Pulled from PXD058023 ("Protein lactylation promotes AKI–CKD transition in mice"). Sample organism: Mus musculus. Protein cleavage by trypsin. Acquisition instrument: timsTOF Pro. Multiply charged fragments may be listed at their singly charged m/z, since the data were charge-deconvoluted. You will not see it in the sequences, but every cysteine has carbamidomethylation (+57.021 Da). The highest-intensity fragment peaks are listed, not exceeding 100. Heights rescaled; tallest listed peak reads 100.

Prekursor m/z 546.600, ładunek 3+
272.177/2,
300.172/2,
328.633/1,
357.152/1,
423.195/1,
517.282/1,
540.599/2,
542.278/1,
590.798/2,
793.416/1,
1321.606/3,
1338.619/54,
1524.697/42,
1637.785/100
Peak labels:
272.177	a2
300.172	b2
423.195	b6(2+)
540.599	precursor-H2O(3+)
793.416	y6
1321.606	y10-NH3
1338.619	y10
1524.697	y11
1637.785	precursor
Assignment: LWCTFHDK[hydroxyisobutyryl]SMVK
Conf.: unlikely, 35%